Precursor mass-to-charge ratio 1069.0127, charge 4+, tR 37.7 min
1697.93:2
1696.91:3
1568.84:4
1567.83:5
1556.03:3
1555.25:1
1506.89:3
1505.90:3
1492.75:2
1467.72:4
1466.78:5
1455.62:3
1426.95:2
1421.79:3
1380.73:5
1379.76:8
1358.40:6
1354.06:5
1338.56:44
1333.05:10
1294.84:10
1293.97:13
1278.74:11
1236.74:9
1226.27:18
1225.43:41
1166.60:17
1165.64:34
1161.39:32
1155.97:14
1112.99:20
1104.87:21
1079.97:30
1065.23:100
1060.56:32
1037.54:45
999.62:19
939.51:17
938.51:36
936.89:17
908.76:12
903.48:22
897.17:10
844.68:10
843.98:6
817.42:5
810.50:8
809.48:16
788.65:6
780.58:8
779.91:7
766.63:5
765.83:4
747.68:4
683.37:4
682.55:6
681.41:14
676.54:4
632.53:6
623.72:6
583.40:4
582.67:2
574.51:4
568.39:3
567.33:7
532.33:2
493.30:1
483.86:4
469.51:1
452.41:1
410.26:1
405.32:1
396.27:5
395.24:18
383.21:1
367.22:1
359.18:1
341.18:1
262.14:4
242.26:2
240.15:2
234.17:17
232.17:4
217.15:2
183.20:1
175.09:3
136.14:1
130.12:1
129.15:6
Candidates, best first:
  NFPAERHNPTVTGHQEQTYLQKETSTLQVEQNGDYGR (very strong)
Elemental formula: C182H278N56O64 | Calculated mass: 4272.0220 Da | Mass error: -0.1 ppm | Matched intensity: 63% | Cleavages seen: 26 of 36 | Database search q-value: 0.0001 | From protein: La-related protein 4 (LARP4, Q71RC2) | Precursor neutral mass: 4272.022 Da | Stretches of unproven order: N1-F2, A4-N8, T10-V11, T12-G13, Q17-Y19, G33-D34
Ions assigned:
175.09,y(1)
232.17,y(2)
395.24,y(3)
567.33,y(5)
681.41,y(6)
809.48,y(7)
938.51,y(8)
1037.54,y(9)
1165.64,y(10)
1278.74,y(11)
1379.76,y(12)
1466.78,y(13)
1567.83,y(14)
1696.91,y(15)
1358.40,y(23)(2+)
1426.95,y(24)(2+)
1505.90,y(26)(2+)
262.14,b(2)
359.18,b(3)
483.86,b(8)(2+)
532.33,b(9)(2+)
632.53,b(11)(2+)
1421.79,b(13)
779.91,b(14)(2+)
843.98,b(15)(2+)
908.76,b(16)(2+)
1104.87,b(19)(2+)
1161.39,b(20)(2+)
1225.43,b(21)(2+)
936.89,b(24)(3+)
999.62,b(26)(3+)
1079.97,b(28)(3+)
1112.99,b(29)(3+)
1155.97,b(30)(3+)
1236.74,b(32)(3+)
234.17,a(2)
897.17,b(23)-H2O(3+) or b(23)-NH3(3+)
1293.97,b(34)(3+) or y(22)(2+)
136.14,Y immonium
396.27,y(3)+i
568.39,y(5)+i
682.55,y(6)+i
810.50,y(7)+i
939.51,y(8)+i
1166.60,y(10)+i
1380.73,y(12)+i
1467.72,y(13)+i
1568.84,y(14)+i
1697.93,y(15)+i

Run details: Species sampled: Homo sapiens. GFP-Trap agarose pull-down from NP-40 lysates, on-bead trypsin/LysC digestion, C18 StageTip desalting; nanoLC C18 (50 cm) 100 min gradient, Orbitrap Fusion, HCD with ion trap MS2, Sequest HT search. Digested with trypsin. Fragmentation was carried out by HCD, with Orbitrap Fusion as the instrument. Fragment masses are of low resolution, good to about 0.5 m/z.